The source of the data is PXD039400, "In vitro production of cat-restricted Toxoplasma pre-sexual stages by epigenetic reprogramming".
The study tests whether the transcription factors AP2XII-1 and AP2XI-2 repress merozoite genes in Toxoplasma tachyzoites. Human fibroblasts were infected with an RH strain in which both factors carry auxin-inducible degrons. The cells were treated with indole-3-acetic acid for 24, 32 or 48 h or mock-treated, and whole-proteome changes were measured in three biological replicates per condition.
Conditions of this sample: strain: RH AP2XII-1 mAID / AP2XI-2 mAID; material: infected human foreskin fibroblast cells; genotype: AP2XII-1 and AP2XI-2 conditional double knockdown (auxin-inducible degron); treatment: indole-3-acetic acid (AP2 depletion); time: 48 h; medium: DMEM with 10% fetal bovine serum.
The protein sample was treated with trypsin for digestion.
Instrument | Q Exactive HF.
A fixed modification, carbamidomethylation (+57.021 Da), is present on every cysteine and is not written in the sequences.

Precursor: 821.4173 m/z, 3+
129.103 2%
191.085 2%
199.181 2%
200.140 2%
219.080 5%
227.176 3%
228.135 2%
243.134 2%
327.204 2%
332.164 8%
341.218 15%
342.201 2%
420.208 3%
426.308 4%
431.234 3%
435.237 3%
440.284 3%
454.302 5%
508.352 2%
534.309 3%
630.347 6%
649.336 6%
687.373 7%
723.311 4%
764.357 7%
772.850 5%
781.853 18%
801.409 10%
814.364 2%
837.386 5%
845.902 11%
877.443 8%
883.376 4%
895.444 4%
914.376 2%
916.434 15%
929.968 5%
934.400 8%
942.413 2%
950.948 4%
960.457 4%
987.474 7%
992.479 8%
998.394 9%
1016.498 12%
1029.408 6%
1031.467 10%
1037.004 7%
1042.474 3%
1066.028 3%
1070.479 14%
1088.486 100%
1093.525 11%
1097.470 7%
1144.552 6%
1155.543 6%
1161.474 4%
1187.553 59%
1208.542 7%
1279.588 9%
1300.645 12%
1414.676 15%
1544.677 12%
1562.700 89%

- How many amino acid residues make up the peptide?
  Number of residues: 22.

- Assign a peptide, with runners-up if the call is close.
  SMLVIEVKPADADTDLDDVCKK
Est. probability: 0.90

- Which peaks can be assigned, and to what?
  1562.700,y14
781.853,y14(2+)
1016.498,y18(2+)
1544.677,y14-18
1093.525,y9
845.902,y15(2+)
1279.588,y11
992.479,y8
877.443,y7
332.164,b3
764.357,y6
1208.542,y10
649.336,y5
219.080,b2
772.850,y14-18(2+)
837.386,y15-17(2+)
895.444,y16(2+)
950.948,y17-18(2+)
431.234,b4
1066.028,y19(2+)
534.309,y4
435.237,y3
191.085,a2
129.103,y1-18
342.201,internal-VIE

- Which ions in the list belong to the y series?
  y3, y4, y5, y6, y7, y8, y9, y10, y11, y14, y15, y16, y18 and y19.

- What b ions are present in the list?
  b2, b3 and b4.

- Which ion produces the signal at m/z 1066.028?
  m/z 1066.028 corresponds to y19(2+), i.e. the last 19 residues (VIEVKPADADTDLDDVCKK), charge 2+.

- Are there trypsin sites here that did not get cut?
  The enzyme failed to cut after K21, giving a count of 1.